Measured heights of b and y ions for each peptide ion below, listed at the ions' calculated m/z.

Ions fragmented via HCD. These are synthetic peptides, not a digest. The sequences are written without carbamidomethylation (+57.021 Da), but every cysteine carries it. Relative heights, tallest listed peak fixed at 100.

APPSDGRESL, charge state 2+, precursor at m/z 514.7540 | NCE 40
1) 132.1019=3 y1
2) 169.0972=14 b2
3) 430.7090=13 y8++
4) 479.2354=15 y9++
5) 504.2776=1 y4
6) 561.2991=40 y5
7) 676.3260=16 y6
8) 763.3581=30 y7
9) 860.4108=100 y8
10) 957.4636=1 y9

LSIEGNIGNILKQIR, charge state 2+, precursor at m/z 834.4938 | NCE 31
1) 175.1190=17 y1
2) 201.1234=18 b2
3) 288.2030=10 y2
4) 314.2074=4 b3
5) 416.2616=25 y3
6) 443.2500=5 b4
7) 471.2982=4 y8++
8) 500.2715=2 b5
9) 527.8402=3 y9++
10) 544.3566=21 y4
11) 584.8617=6 y10++
12) 613.3724=25 y11++
13) 657.4406=24 y5
14) 677.8937=24 y12++
15) 727.3985=6 b7
16) 734.4357=21 y13++
17) 770.5247=9 y6
18) 777.9517=17 y14++
19) 884.5676=12 y7
20) 898.4629=2 b9
21) 941.5891=100 y8
22) 1011.5469=4 b10
23) 1054.6731=24 y9
24) 1168.7161=13 y10
25) 1225.7375=37 y11
26) 1354.7802=21 y12
27) 1380.7845=2 b13
28) 1467.8641=2 y13
29) 1493.8687=1 b14

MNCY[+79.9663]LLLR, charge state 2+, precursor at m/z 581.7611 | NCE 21
1) 175.1190=32 y1
2) 246.0907=56 b2
3) 288.2030=30 y2
4) 401.2871=20 y3
5) 406.1213=20 b3
6) 459.2194=43 y6++
7) 514.3712=19 y4
8) 516.2408=97 y7++
9) 649.1510=5 b4
10) 757.4008=40 y5
11) 762.2350=10 b5
12) 875.3192=14 b6
13) 917.4315=100 y6
14) 988.4032=9 b7
15) 1031.4744=29 y7

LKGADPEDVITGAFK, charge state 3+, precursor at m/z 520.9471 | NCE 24
1) 147.1128=3 y1
2) 242.1863=6 b2
3) 262.1474=6 y5++
4) 291.6659=8 b6++
5) 294.1812=7 y2
6) 318.6894=13 y6++
7) 356.1872=14 b7++
8) 365.2183=3 y3
9) 368.2236=6 y7++
10) 370.2449=3 b4
11) 413.7007=37 b8++
12) 422.2398=32 y4
13) 425.7371=2 y8++
14) 463.2349=23 b9++
15) 485.2718=27 b5
16) 519.7769=7 b10++
17) 523.2875=100 y5
18) 538.7848=10 y10++
19) 570.3008=8 b11++
20) 582.3246=5 b6
21) 596.2982=1 y11++
22) 636.3715=97 y6
23) 711.3672=13 b7
24) 724.3750=2 y14++
25) 735.4399=17 y7
26) 826.3941=61 b8
27) 850.4669=35 y8
28) 925.4625=41 b9
29) 979.5095=2 y9
30) 1038.5466=4 b10